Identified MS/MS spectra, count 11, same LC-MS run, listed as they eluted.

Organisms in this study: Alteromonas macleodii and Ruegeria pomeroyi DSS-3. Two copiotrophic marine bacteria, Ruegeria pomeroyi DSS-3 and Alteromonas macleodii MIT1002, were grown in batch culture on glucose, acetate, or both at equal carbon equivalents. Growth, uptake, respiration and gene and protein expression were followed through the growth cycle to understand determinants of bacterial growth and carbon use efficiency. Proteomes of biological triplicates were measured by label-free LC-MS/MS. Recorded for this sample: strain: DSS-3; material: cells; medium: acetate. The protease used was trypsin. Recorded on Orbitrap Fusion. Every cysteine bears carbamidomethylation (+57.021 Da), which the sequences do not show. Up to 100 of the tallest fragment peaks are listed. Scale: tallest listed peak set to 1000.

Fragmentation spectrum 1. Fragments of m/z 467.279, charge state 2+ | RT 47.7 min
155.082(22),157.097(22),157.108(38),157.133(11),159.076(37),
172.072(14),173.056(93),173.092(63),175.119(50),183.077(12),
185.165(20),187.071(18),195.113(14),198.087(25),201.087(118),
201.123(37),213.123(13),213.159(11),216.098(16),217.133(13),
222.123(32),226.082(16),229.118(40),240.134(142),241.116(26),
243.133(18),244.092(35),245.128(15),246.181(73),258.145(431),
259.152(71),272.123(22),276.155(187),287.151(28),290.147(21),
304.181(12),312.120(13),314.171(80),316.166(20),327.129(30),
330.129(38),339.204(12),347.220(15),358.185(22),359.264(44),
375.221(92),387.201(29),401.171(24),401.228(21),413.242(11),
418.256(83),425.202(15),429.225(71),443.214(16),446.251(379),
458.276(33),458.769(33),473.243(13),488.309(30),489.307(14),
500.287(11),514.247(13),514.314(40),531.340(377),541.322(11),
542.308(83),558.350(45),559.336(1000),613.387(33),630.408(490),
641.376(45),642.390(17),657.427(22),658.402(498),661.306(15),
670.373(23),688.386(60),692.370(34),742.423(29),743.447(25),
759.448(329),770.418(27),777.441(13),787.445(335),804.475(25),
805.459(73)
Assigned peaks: 276.155 is y2 | 488.309 is y4 | 777.441 is y7 | 304.181 is b2 | 446.251 is b4 | 559.336 is b5 | 658.402 is b6 | 787.445 is b7 | 258.145 is y2-18 | 759.448 is y7-18 | 287.151 is b2-17 | 358.185 is b3-17 | 429.225 is b4-17 | 541.322 is b5-18 | 542.308 is b5-17 | 641.376 is b6-17 | 770.418 is b7-17 | 347.220 is a3 | 418.256 is a4 | 531.340 is a5 | 630.408 is a6 | 458.276 is precursor-18^2 | 458.769 is precursor-17^2 | 185.165 is IV-28 internal | 201.123 is VE-28 internal | 213.159 is IV internal | 229.118 is VE internal | 290.147 is FAA internal | 413.242 is AIVE internal
Best match: RFAAIVEK
Confidence: 0.99
Intensity explained: 70% | Protein match: Uncharacterized protein (SPO3325, Q5LN87) | Location: 344-351

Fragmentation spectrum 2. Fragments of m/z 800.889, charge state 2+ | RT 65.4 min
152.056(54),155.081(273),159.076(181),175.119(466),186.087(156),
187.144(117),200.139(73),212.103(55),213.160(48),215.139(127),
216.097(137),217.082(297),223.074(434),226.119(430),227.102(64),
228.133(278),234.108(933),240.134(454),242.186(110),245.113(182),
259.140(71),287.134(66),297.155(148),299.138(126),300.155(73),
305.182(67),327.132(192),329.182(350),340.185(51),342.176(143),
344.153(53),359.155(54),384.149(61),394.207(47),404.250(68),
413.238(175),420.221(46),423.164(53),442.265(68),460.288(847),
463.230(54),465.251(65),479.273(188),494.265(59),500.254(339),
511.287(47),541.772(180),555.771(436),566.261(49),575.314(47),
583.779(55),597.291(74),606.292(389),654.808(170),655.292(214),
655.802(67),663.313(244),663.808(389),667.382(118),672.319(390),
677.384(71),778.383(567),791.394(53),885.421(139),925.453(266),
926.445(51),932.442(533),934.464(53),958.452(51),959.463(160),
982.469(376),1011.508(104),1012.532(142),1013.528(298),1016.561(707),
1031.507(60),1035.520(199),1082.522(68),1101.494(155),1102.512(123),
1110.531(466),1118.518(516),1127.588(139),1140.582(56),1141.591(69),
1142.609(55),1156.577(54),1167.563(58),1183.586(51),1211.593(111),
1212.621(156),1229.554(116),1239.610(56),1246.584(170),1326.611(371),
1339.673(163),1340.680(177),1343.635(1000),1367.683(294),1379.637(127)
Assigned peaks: 234.108 is y2 | 566.261 is y5 | 1118.518 is y10 | 1246.584 is y12 | 1343.635 is y13 | 672.319 is y13^2 | 159.076 is b2 | 1035.520 is b11 | 1239.610 is b13 | 1367.683 is b14 | 216.097 is y2-18 | 217.082 is y2-17 | 344.153 is y3-18 | 1101.494 is y10-17 | 1229.554 is y12-17 | 1326.611 is y13-17 | 663.313 is y13-18^2 | 663.808 is y13-17^2 | 240.134 is b3-18 | 394.207 is b5-18 | 465.251 is b6-18 | 1339.673 is a14 | 226.119 is PGA internal | 287.134 is GQT internal | 479.273 is PGAPR internal | 1340.680 is a14 isotope
Best match: ASVPGAPRPSDFGQTN
Confidence: 0.90
Intensity explained: 36% | Protein match: Transcriptional regulator, LysR family (SPOA0338, Q5LKP3) | Location: 309-324

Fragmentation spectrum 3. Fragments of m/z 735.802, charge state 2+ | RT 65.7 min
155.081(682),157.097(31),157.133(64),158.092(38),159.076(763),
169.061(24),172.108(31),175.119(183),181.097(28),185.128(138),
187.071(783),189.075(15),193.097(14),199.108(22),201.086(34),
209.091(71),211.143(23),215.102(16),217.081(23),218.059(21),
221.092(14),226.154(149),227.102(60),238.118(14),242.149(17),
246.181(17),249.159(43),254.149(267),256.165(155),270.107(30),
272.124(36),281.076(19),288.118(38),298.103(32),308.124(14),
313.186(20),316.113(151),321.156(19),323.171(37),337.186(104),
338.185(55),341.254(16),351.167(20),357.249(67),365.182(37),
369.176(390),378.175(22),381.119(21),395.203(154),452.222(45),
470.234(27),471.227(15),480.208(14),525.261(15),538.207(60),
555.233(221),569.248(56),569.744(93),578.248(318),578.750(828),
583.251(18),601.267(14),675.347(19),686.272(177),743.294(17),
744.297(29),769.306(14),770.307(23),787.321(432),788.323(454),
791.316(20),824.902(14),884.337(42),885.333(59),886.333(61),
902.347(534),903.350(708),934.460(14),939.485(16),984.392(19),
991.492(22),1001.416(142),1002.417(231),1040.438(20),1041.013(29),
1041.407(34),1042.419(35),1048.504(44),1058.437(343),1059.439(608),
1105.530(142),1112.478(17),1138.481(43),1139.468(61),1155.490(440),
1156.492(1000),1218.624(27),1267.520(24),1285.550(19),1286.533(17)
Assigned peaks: 175.119 is y1 | 338.185 is y2 | 395.203 is y3 | 555.233 is y4 | 686.272 is y5 | 787.321 is y6 | 902.347 is y7 | 1001.416 is y8 | 1058.437 is y9 | 1155.490 is y10 | 578.248 is y10^2 | 187.071 is b2 | 316.113 is b3 | 158.092 is y1-17 | 321.156 is y2-17 | 378.175 is y3-17 | 538.207 is y4-17 | 769.306 is y6-18 | 884.337 is y7-18 | 984.392 is y8-17 | 1041.407 is y9-17 | 169.061 is b2-18 | 298.103 is b3-18 | 159.076 is a2 | 288.118 is a3 | 155.081 is PG internal | 157.097 is GV internal | 193.097 is GY-28 internal | 199.108 is EP-28 internal | 201.086 is AE internal | 209.091 is EP-18 internal | 215.102 is VD internal | 217.081 is DT internal | 218.059 is CG internal | 221.092 is GY internal | 227.102 is EP internal | 254.149 is PGV internal | 272.124 is GVD internal | 369.176 is PGVD internal | 381.119 is CGY internal | 601.267 is PGVDTM internal | 1042.419 is y9-17 isotope
Best match: DAEPGVDTMCGYR
Confidence: 0.99
Intensity explained: 53% | Protein match: Helicase, putative (SPO1417, Q5LTJ7) | Location: 716-728

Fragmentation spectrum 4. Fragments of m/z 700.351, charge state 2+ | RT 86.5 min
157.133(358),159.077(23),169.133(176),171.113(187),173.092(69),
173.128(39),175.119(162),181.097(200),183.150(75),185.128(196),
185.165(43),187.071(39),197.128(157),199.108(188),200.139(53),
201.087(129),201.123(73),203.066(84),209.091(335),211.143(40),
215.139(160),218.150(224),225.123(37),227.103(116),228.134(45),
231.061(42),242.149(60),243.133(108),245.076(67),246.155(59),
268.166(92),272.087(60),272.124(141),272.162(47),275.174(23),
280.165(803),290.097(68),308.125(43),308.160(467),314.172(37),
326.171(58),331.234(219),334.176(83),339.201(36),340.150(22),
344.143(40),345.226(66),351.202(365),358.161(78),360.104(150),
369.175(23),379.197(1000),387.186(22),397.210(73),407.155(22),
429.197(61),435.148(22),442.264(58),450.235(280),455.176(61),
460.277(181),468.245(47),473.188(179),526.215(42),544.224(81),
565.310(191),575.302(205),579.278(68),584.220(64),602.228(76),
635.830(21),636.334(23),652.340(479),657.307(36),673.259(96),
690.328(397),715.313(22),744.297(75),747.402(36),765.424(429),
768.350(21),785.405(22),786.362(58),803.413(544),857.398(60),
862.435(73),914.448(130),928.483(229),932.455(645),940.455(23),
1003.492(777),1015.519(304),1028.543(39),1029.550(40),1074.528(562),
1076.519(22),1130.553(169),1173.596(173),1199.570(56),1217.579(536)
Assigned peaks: 218.150 is y2 | 331.234 is y3 | 460.277 is y4 | 575.302 is y5 | 690.328 is y6 | 803.413 is y7 | 932.455 is y8 | 1003.492 is y9 | 1074.528 is y10 | 1173.596 is y11 | 635.830 is y12^2 | 227.103 is b2 | 326.171 is b3 | 397.210 is b4 | 468.245 is b5 | 200.139 is y2-18 | 201.123 is y2-17 | 442.264 is y4-18 | 785.405 is y7-18 | 914.448 is y8-18 | 209.091 is b2-18 | 308.160 is b3-18 | 379.197 is b4-18 | 450.235 is b5-18 | 579.278 is b6-18 | 199.108 is a2 | 157.133 is LA-28 internal | 169.133 is PV-28 internal | 171.113 is VA internal | 173.092 is AE-28 internal | 185.128 is LA internal | 197.128 is PV internal | 201.087 is AE internal | 203.066 is DD-28 internal | 215.139 is EI-28 internal | 225.123 is EI-18 internal | 231.061 is DD internal | 242.149 is VAA internal | 243.133 is EI internal | 245.076 is DE internal | 268.166 is PVA internal | 272.124 is AAE internal | 314.172 is AEI internal | 339.201 is PVAA internal | 340.150 is EID-18 internal | 344.143 is IDD internal | 358.161 is EID internal | 360.104 is DDE internal | 429.197 is AEID internal | 473.188 is EIDD internal | 636.334 is y12^2 isotope
Best match: EPVAAEIDDELAK
Confidence: 0.99
Intensity explained: 63% | Protein match: Trigger factor (tig, Q5LR43) | Location: 246-258

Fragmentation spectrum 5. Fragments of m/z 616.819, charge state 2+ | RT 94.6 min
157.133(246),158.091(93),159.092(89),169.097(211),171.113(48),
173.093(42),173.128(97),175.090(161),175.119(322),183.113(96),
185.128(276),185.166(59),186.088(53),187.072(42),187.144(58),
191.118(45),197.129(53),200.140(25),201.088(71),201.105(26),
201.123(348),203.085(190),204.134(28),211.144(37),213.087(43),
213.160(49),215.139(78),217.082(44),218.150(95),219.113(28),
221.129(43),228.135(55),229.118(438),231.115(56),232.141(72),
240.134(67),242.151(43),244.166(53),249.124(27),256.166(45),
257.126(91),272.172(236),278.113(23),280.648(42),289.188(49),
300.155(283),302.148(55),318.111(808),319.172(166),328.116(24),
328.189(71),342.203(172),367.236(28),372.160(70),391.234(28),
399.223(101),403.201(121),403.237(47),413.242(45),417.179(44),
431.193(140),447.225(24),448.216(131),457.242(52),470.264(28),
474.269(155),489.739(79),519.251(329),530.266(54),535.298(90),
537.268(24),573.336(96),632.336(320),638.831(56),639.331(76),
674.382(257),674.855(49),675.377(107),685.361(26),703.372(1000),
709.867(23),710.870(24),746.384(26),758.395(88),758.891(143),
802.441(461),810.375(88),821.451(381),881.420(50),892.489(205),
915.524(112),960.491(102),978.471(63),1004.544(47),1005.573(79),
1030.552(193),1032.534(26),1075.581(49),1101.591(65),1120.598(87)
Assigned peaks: 175.119 is y1 | 232.141 is y2 | 319.172 is y3 | 448.216 is y4 | 519.251 is y5 | 632.336 is y6 | 703.372 is y7 | 802.441 is y8 | 915.524 is y9 | 1030.552 is y10 | 1101.591 is y11 | 203.085 is b2 | 318.111 is b3 | 431.193 is b4 | 530.266 is b5 | 158.091 is y1-17 | 302.148 is y3-17 | 685.361 is y7-18 | 175.090 is a2 | 403.201 is a4 | 256.166 is AIA internal | 300.155 is ADL internal | 328.189 is DLV internal | 399.223 is ADLV internal
Best match: MADLVAIAESGR
Confidence: 0.99
Intensity explained: 45% | Protein match: Copper-translocating P-type ATPase (SPO3520, Q5LMP3) | Location: 338-349
Likely co-fragmented peptide: IDLAFTVANAAK/2 at m/z 617.34, with 218.150 is y2 | 229.118 is b2 | 289.188 is y3 | 342.203 is b3 | 413.242 is b4 | 474.269 is y5 | 573.336 is y6 | 674.382 is y7 | 821.451 is y8 | 892.489 is y9 | 1005.573 is y10 | 1120.598 is y11

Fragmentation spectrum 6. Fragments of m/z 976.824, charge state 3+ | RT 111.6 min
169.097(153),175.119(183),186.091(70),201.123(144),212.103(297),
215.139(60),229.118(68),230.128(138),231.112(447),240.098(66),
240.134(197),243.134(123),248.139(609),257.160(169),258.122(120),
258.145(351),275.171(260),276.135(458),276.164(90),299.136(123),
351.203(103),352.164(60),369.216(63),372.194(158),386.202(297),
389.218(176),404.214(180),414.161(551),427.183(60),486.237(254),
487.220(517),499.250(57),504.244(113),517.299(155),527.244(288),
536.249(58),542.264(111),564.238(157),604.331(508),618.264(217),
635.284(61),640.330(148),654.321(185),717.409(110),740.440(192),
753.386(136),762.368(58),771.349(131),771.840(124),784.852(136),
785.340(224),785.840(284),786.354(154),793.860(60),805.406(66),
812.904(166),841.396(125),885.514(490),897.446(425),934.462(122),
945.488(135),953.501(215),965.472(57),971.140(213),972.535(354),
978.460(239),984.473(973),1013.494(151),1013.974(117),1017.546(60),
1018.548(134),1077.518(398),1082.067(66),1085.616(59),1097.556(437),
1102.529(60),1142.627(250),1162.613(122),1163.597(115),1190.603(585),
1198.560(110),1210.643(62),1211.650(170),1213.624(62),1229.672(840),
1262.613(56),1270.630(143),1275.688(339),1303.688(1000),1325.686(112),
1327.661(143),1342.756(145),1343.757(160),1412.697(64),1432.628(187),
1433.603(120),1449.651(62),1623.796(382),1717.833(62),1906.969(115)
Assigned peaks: 275.171 is y2 | 404.214 is y3 | 517.299 is y4 | 604.331 is y5 | 717.409 is y6 | 885.514 is y8 | 972.535 is y9 | 1085.616 is y10 | 1142.627 is y11 | 1229.672 is y12 | 1342.756 is y13 | 953.501 is y18^2 | 1017.546 is y19^2 | 1082.067 is y20^2 | 1270.630 is y23^2 | 276.135 is b2 | 389.218 is b3 | 504.244 is b4 | 635.284 is b5 | 1449.651 is b12 | 793.860 is b13^2 | 1327.661 is b24^2 | 257.160 is y2-18 | 258.145 is y2-17 | 386.202 is y3-18 | 1211.650 is y12-18 | 258.122 is b2-18 | 372.194 is b3-17 | 486.237 is b4-18 | 487.220 is b4-17 | 1432.628 is b12-17 | 784.852 is b13-18^2 | 785.340 is b13-17^2 | 841.396 is b14-18^2 | 1013.974 is b18-17^2 | 248.139 is a2 | 971.140 is precursor-17^3 | 169.097 is PA internal | 201.123 is IS internal | 215.139 is IE-28 internal | 229.118 is LD internal | 243.134 is IE internal | 352.164 is VDH internal | 369.216 is LSPA internal | 427.183 is PDVD internal | 564.238 is PDVDH internal | 785.840 is b13-17^2 isotope | 1343.757 is y13 isotope
Best match: QFLDMMEKPDVDHISGLSPAISIEQK
Confidence: 0.99
Intensity explained: 48% | Protein match: UvrABC system protein A (uvrA, Q5LRB1) | Location: 66-91

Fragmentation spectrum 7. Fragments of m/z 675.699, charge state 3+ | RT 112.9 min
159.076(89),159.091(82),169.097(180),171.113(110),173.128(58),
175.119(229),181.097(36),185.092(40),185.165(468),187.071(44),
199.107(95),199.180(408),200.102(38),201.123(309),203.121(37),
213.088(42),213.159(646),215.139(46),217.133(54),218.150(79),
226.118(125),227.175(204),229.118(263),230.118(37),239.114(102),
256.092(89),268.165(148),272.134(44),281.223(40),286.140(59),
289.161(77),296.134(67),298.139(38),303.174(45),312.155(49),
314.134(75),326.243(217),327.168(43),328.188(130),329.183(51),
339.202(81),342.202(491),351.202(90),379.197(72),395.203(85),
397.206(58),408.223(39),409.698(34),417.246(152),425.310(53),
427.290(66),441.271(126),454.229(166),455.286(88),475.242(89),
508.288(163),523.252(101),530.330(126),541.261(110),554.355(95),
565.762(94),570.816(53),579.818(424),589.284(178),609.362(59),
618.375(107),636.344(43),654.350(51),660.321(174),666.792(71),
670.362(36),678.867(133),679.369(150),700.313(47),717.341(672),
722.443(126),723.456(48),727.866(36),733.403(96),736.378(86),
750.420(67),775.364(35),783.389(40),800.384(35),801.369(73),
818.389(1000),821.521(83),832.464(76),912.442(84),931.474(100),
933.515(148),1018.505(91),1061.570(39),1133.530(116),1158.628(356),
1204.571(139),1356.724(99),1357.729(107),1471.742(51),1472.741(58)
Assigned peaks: 175.119 is y1 | 289.161 is y2 | 475.242 is y3 | 589.284 is y4 | 660.321 is y5 | 717.341 is y6 | 818.389 is y7 | 409.698 is y7^2 | 931.474 is y8 | 1018.505 is y9 | 1133.530 is y10 | 1204.571 is y11 | 213.159 is b2 | 326.243 is b3 | 425.310 is b4 | 554.355 is b5 | 722.443 is b7 | 272.134 is y2-17 | 700.313 is y6-17 | 800.384 is y7-18 | 801.369 is y7-17 | 185.165 is a2 | 268.165 is PAV internal | 286.140 is VAD internal | 298.139 is EPA internal | 339.202 is PAVA internal | 342.202 is IVE internal | 397.206 is VEPA internal | 454.229 is PAVAD internal | 455.286 is LIVE internal | 541.261 is PAVADS internal | 159.091 is Imm-W
Best match: VLIVEPAVADSITGANWNR
Confidence: 0.99
Intensity explained: 47% | Protein match: Branched-chain amino acid ABC transporter, periplasmic branched-chain amino acid-binding protein (SPO3705, Q5LM59) | Location: 117-135

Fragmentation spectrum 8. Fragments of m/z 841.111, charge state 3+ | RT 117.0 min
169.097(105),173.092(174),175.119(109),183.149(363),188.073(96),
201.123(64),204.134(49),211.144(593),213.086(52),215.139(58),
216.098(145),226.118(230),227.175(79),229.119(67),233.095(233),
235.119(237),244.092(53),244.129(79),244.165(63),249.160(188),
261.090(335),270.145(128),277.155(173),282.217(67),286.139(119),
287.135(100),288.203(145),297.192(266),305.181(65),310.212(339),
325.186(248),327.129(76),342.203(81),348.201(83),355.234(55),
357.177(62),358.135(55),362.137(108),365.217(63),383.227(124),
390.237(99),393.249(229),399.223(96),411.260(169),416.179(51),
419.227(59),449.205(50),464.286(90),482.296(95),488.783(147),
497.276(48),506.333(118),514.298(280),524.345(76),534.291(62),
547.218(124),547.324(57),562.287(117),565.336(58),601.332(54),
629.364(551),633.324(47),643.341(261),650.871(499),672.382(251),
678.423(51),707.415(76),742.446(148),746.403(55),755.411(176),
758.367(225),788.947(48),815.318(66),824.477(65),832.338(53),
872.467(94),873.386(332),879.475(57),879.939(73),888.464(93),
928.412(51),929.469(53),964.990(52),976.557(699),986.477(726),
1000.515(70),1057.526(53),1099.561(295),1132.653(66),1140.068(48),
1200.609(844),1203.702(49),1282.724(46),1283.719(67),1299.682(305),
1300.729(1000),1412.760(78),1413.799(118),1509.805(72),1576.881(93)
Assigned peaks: 204.134 is y2 | 305.181 is y3 | 419.227 is y4 | 629.364 is y6 | 742.446 is y7 | 976.557 is y9 | 488.783 is y9^2 | 1132.653 is y11 | 1300.729 is y13 | 650.871 is y13^2 | 707.415 is y14^2 | 1576.881 is y15 | 788.947 is y15^2 | 261.090 is b2 | 362.137 is b3 | 547.218 is b5 | 832.338 is b8 | 514.298 is y5-18 | 1282.724 is y13-18 | 1283.719 is y13-17 | 815.318 is b8-17 | 928.412 is b9-17 | 233.095 is a2 | 226.118 is PAG internal | 244.092 is AGD internal | 286.139 is GDL internal | 287.135 is TNA internal | 325.186 is PIN internal | 342.203 is DLI internal | 348.201 is PHL internal | 357.177 is AGDL internal | 358.135 is NAGD internal | 390.237 is LIY internal | 399.223 is GDLI internal | 416.179 is ETNA internal | 672.382 is PHLPIN internal
Best match: METNAGDLIYIPAGVPHLPINTGK
Confidence: 0.99
Intensity explained: 40% | Protein match: Cupin type-2 domain-containing protein (SPO1784, Q5LSI4) | Location: 84-107

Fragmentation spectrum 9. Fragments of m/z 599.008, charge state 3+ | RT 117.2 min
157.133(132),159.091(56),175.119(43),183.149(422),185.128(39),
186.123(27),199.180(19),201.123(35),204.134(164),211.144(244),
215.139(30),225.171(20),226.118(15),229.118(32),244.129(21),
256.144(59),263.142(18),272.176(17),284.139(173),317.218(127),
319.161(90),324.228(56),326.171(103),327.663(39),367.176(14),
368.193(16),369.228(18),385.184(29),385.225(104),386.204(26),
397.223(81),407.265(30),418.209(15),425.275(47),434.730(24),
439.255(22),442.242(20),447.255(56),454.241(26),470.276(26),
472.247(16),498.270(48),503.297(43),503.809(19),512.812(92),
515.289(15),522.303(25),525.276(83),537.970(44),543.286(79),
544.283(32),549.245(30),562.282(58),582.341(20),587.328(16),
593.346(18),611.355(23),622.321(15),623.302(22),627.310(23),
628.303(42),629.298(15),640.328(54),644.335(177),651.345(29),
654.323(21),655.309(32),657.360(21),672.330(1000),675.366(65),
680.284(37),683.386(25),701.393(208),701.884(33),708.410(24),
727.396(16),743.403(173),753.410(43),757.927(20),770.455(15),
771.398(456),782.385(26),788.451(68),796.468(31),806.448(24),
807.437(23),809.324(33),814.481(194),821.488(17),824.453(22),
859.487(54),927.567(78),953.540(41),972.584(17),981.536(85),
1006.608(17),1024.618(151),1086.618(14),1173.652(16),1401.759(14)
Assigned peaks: 204.134 is y2 | 317.218 is y3 | 503.297 is y4 | 701.393 is y6 | 814.481 is y7 | 927.567 is y8 | 1024.618 is y9 | 512.812 is y9^2 | 442.242 is b4 | 543.286 is b5 | 672.330 is b6 | 771.398 is b7 | 386.204 is b7^2 | 434.730 is b8^2 | 981.536 is b9 | 186.123 is y2-18 | 683.386 is y6-18 | 796.468 is y7-18 | 1006.608 is y9-18 | 503.809 is y9-18^2 | 368.193 is b3-17 | 525.276 is b5-18 | 263.142 is b5-18^2 | 654.323 is b6-18 | 655.309 is b6-17 | 327.663 is b6-18^2 | 515.289 is a5 | 644.335 is a6 | 743.403 is a7 | 953.540 is a9 | 183.149 is PL-28 internal | 201.123 is ID-28 internal | 211.144 is PL internal | 215.139 is LT internal | 229.118 is ID internal | 256.144 is PW-28 internal | 284.139 is PW internal | 324.228 is PLL internal | 326.171 is EVP internal | 367.176 is TPW-18 internal | 385.184 is TPW internal | 397.223 is PWI internal | 425.275 is PLLT internal | 439.255 is EVPL internal | 454.241 is PWIG internal | 498.270 is LTPW internal | 708.410 is PLLTPW internal | 159.091 is Imm-W
Best match: RIDGTEVPLLTPWIGK
Confidence: 0.99
Intensity explained: 74% | Protein match: NADH:ubiquinone oxidoreductase 41 kD complex I subunit (nuoE, Q5LPR9) | Location: 221-236

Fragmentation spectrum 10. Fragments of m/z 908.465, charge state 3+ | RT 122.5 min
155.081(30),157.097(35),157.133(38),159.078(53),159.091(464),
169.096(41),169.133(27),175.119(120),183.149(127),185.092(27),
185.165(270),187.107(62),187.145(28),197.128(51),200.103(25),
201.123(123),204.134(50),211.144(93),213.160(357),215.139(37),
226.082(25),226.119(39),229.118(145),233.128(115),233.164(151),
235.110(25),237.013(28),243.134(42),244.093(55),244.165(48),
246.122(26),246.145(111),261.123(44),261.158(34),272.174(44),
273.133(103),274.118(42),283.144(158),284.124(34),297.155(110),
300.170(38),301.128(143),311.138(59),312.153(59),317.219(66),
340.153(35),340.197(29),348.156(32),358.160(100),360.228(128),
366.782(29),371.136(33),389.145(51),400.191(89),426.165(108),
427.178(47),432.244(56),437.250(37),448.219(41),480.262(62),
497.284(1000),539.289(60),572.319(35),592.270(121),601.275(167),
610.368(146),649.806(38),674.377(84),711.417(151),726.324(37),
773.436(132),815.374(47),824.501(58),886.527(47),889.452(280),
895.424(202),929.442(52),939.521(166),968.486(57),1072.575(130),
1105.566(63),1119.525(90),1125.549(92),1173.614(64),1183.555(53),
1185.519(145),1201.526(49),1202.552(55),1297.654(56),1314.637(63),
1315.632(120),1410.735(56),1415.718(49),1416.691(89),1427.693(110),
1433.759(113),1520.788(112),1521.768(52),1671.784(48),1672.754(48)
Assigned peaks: 175.119 is y1 | 497.284 is y5 | 610.368 is y6 | 711.417 is y7 | 824.501 is y8 | 939.521 is y9 | 929.442 is b8 | 1201.526 is b11 | 601.275 is b11^2 | 1314.637 is b12 | 1427.693 is b13 | 1671.784 is b15 | 480.262 is y5-17 | 1183.555 is b11-18 | 592.270 is b11-18^2 | 1105.566 is b20-17^2 | 187.107 is a2 | 226.119 is PGA internal | 340.153 is LED-18 internal | 358.160 is LED internal
Best match: DVTVRDQDGNTILEDIDLTIPPGAR
Confidence: 0.90
Intensity explained: 29% | Protein match: ABC transporter, permease protein (SPO3815, Q5LLV6) | Location: 354-378

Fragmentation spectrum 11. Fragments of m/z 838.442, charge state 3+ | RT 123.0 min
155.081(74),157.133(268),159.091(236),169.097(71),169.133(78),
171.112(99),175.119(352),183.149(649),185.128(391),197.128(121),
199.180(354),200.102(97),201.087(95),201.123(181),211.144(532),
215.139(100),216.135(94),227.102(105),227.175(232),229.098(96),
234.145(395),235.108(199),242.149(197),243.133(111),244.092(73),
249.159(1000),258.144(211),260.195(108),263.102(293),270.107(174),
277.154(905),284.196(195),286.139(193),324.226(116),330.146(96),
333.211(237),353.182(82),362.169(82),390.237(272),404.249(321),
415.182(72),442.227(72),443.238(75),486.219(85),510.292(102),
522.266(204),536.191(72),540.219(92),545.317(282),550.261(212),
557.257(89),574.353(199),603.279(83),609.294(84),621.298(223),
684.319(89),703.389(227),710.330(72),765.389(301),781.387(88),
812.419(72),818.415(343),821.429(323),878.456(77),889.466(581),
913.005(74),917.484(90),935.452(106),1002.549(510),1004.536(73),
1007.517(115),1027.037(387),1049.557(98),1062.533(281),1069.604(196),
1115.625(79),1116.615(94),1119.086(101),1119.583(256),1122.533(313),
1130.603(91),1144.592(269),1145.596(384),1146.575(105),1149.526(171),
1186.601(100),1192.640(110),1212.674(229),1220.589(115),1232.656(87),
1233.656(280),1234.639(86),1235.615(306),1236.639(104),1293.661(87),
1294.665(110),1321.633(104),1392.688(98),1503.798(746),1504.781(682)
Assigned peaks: 175.119 is y1 | 545.317 is y4 | 917.484 is y8 | 1130.603 is y10 | 1293.661 is y11 | 1503.798 is y13 | 1027.037 is y18^2 | 1062.533 is y19^2 | 1119.086 is y20^2 | 277.154 is b2 | 390.237 is b3 | 812.419 is y14-17^2 | 249.159 is a2 | 258.144 is VTG internal | 550.261 is PSEVH internal | 159.091 is Imm-W | 1119.583 is y20^2 isotope | 1294.665 is y11 isotope
Best match: YLIAPSEVHPIYNVTGVDWLAR
Confidence: 0.90
Intensity explained: 28% | Protein match: ABC transporter, periplasmic substrate-binding protein, putative (SPO1552, Q5LT62) | Location: 149-170